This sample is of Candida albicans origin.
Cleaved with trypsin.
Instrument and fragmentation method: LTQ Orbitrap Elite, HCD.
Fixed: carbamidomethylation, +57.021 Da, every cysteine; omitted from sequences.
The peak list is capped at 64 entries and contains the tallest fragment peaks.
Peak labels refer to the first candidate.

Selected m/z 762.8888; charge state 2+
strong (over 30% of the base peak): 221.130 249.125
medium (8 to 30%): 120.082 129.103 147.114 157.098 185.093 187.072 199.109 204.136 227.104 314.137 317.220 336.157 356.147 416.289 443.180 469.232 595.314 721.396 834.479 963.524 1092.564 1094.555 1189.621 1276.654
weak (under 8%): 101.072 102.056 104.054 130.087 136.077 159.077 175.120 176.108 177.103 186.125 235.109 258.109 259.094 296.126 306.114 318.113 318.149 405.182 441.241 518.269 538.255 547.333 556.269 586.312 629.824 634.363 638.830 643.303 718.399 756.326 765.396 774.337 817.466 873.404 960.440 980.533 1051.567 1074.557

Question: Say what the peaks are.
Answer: y1 at 147.114 | y2 at 204.136 | y3 at 317.220 | y4 at 416.289 | y5 at 547.333 | y6 at 634.363 | y7 at 721.396 | y8 at 834.479 | y9 at 963.524 | y10 at 1092.564 | y11 at 1189.621 | y11++ at 595.314 | y12 at 1276.654 | y12++ at 638.830 | b2 at 249.125 | b3 at 336.157 | y1-H2O at 129.103 | y1-NH3 at 130.087 | y2-H2O at 186.125 | y10-H2O at 1074.557 | y11-H2O++ at 586.312 | y12-H2O++ at 629.824 | b3-H2O at 318.149 | b8-H2O at 873.404 | b9-H2O at 960.440 | a2 at 221.130 | int(SP-CO) at 157.098 | int(SP) at 185.093 | int(PE-CO) at 199.109 | int(PE) at 227.104 | int(FS) at 235.109 | int(EE) at 259.094 | int(SPE-H2O) at 296.126 | int(SSM) at 306.114 | int(SPE) at 314.137 | int(PEE) at 356.147 | int(SSMV) at 405.182 | int(SPEE) at 443.180 | int(PEEI) at 469.232 | int(PEEIS) at 556.269 | imm(E) at 102.056 | imm(M) at 104.054 | imm(F) at 120.082

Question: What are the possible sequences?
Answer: TFSPEEISSMVLGK
Est. probability: 0.99

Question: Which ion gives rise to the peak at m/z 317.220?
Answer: The identity of the m/z 317.220 peak is y3: the last 3 residues (LGK), charge 1+.